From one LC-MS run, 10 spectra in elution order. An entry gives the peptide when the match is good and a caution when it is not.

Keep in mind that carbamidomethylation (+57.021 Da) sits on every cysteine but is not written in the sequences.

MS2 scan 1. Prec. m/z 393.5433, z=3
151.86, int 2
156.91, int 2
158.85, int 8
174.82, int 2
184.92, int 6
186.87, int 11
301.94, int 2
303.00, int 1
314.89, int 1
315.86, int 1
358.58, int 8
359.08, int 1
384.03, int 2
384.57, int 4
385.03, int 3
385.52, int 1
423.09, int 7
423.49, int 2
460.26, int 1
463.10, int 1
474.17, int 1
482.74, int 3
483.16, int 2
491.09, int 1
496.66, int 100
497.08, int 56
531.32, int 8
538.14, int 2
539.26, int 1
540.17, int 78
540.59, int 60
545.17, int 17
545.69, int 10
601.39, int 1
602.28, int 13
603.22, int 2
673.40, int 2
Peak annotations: 358.58 = y6++, 423.09 = y7++, 496.66 = y8++, 540.17 = y9++, 186.87 = b2, 531.32 = y9-H2O++
Putative peptide: VSFEIGQDRK (95%)
PTMs: none
Molecular formula: C51H83N15O17
Neutral mass: 1177.608 Da
Stretches of unproven order: I5-K10

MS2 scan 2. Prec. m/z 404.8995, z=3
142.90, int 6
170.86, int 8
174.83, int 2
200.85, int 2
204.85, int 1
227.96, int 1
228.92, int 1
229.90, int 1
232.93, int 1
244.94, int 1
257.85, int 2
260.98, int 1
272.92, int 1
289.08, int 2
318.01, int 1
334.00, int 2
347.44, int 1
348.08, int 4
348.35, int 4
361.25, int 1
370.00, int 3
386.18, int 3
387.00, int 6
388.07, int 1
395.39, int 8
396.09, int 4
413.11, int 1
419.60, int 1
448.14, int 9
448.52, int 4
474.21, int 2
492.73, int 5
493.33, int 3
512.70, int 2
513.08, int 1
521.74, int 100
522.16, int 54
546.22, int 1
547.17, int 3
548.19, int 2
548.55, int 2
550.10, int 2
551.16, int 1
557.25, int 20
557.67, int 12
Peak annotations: 370.00 = y6++, 448.14 = y8++, 521.74 = y9++, 557.25 = y10++, 170.86 = b2, 396.09 = y3-NH3, 142.90 = a2
Putative peptide: VAFGVVNLTHR (95%)
PTMs: none
Molecular formula: C55H89N17O14
Neutral mass: 1211.677 Da
Stretches of unproven order: G4-V5, V6-R11

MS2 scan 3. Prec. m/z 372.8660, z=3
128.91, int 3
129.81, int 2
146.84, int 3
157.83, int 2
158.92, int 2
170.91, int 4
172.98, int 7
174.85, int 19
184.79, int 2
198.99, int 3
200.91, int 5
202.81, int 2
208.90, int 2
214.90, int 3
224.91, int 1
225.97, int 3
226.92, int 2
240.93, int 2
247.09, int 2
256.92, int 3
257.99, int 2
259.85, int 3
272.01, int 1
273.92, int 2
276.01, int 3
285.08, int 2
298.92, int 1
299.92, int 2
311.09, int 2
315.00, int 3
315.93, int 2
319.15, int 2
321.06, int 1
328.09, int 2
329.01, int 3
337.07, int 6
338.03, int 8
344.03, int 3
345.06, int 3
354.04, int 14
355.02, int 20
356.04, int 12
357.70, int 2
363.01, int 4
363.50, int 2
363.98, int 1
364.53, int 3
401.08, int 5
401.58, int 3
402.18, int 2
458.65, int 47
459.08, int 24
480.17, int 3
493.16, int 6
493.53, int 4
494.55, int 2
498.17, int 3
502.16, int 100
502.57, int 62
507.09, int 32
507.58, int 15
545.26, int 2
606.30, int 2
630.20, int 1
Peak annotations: no assignments
Putative peptide: not identified
Neutral mass: 1115.576 Da

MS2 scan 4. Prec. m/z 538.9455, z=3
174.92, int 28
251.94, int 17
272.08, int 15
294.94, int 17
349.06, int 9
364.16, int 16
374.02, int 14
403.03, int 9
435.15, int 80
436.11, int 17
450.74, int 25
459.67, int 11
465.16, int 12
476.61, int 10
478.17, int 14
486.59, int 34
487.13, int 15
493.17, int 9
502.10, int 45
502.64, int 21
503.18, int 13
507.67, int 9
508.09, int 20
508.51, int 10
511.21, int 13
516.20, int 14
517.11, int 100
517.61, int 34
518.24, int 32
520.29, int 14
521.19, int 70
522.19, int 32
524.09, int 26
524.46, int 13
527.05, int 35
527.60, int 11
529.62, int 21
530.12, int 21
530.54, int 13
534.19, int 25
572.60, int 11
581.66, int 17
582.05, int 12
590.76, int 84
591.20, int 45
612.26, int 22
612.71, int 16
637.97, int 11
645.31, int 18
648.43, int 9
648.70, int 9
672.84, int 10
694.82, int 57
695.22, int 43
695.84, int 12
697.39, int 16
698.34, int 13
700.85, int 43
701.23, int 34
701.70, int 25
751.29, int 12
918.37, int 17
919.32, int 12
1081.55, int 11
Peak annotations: 174.92 = y1, 272.08 = y2, 435.15 = y3, 534.19 = y4, 697.39 = y5, 349.06 = y5++, 403.03 = b3, 516.20 = b4, 645.31 = b5, 918.37 = b8, 459.67 = b8++, 1081.55 = b9, 590.76 = b10++, 450.74 = b8-H2O++, 436.11 = y3 isotope, 919.32 = b8 isotope
Putative peptide: RFVLEGTDYVYPR (85%); or anything else (15%)
PTMs: none
Molecular formula: C75H111N19O21
Neutral mass: 1613.815 Da
Stretches of unproven order: R1-V3, G6-D8

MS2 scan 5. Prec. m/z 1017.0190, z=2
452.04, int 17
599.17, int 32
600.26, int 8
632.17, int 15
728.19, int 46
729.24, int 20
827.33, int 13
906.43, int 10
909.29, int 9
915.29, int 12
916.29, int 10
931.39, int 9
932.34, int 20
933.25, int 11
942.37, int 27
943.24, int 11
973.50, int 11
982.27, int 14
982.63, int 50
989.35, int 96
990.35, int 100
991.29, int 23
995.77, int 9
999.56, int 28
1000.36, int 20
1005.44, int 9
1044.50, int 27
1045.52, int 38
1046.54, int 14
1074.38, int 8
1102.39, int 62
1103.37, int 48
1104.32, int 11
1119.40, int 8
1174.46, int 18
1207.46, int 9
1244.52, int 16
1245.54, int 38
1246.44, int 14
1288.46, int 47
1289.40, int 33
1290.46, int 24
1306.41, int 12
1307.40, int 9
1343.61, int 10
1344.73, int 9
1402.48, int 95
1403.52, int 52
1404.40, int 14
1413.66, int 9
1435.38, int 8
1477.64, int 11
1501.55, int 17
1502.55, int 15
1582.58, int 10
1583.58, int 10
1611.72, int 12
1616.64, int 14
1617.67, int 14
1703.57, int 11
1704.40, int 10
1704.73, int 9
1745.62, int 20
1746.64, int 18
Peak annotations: 989.35 = y9, 1102.39 = y10, 1244.52 = y12, 931.39 = b9, 1044.50 = b10, 1745.62 = b17, 1343.61 = y13 or b13, 1103.37 = y10 isotope, 1746.64 = b17 isotope
Putative peptide: FFQPVAVAAIPSDDGETIR (30%); or anything else (70%)
Neutral mass: 2032.023 Da

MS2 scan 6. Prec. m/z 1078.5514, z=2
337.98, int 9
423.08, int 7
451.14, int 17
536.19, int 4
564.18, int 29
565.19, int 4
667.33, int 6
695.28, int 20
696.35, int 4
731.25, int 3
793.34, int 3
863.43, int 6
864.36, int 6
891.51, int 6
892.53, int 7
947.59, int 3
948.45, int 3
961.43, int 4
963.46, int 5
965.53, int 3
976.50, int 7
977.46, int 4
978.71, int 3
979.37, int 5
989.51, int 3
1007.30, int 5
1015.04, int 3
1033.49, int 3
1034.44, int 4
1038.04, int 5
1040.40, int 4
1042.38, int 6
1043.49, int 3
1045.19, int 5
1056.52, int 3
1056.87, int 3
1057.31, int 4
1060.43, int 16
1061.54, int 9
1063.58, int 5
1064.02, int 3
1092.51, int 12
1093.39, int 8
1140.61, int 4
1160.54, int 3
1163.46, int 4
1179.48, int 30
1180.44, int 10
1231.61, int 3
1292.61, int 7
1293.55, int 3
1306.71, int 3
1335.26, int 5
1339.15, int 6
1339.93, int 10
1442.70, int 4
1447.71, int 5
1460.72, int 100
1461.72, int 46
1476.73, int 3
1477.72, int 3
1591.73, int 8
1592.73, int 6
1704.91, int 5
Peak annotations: no assignments
Putative peptide: no peptide assigned
Neutral mass: 2155.088 Da

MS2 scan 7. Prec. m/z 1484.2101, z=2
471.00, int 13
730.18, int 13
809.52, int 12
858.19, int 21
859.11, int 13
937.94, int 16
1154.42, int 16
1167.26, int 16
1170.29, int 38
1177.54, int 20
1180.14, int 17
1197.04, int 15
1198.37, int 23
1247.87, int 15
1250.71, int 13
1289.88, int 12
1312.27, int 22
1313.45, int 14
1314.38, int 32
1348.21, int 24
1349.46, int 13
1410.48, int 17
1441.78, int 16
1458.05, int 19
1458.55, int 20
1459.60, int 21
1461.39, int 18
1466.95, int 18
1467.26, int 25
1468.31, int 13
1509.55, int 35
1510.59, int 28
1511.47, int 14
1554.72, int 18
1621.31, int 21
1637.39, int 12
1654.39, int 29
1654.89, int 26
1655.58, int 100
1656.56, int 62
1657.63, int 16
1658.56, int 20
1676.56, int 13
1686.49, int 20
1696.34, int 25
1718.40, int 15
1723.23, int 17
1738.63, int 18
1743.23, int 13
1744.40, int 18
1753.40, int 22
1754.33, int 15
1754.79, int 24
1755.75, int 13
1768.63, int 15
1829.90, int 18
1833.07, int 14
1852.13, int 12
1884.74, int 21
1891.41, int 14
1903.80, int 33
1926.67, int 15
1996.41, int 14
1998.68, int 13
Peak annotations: no assignments
Putative peptide: none found
Neutral mass: 2966.406 Da

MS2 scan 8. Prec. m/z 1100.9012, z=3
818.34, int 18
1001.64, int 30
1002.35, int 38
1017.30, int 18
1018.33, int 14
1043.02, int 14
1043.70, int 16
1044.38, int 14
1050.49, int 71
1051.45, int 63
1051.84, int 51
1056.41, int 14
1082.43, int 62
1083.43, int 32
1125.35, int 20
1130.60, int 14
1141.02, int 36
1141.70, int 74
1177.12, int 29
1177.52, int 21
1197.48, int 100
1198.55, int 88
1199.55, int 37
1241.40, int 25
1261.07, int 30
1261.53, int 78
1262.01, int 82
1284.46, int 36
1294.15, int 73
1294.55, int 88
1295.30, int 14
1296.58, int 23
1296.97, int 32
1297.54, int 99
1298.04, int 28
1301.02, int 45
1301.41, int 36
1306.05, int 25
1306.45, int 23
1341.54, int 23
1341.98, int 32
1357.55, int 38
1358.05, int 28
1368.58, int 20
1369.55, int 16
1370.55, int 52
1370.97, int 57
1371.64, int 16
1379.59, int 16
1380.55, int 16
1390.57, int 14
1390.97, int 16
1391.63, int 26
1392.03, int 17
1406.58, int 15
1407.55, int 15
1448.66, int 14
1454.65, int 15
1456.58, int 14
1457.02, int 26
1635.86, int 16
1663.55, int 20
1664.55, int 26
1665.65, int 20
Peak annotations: no assignments
Putative peptide: no peptide assigned
Neutral mass: 3299.682 Da

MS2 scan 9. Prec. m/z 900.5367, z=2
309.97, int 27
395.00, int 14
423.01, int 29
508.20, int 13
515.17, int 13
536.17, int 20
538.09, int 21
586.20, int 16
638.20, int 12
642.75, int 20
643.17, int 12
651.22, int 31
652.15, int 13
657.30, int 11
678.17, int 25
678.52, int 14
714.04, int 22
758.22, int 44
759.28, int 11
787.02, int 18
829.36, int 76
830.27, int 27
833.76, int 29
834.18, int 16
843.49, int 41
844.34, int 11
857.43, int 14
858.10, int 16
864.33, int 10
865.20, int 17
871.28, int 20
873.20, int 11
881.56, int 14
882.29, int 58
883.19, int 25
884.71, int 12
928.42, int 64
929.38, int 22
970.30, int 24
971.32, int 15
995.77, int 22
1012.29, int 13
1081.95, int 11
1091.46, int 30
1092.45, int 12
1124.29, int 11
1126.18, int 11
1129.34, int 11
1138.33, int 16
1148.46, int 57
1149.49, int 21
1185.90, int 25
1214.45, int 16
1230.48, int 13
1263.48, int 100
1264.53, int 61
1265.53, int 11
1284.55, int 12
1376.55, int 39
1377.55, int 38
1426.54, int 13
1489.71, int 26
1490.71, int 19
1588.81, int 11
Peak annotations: no assignments
Putative peptide: unknown
Neutral mass: 1799.059 Da

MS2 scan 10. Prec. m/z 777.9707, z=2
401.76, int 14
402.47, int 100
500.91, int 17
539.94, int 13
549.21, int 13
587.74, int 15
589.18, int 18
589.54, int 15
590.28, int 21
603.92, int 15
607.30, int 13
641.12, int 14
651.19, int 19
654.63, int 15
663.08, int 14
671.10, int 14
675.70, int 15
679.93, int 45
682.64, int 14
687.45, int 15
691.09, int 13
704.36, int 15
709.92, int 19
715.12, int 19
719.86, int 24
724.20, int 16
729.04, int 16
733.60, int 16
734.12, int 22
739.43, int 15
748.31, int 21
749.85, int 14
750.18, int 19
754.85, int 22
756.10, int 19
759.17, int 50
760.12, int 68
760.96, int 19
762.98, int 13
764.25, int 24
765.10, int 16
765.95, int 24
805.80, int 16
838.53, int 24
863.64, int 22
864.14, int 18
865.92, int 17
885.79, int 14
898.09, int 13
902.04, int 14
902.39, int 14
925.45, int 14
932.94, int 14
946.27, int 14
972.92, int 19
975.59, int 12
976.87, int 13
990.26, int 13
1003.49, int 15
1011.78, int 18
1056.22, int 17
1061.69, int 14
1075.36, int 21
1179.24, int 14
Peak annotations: no assignments
Putative peptide: no peptide assigned
Neutral mass: 1553.927 Da

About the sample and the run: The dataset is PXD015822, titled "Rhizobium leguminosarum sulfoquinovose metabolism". Species of origin: Rhizobium cf. leguminosarum. Recorded for this sample: material: whole cell lysate; treatment: sulfoquinovose. The proteins had been digested by trypsin. Mass spectrometer LTQ Orbitrap Elite, fragmentation CID. Fragment m/z values are accurate only to about 0.5.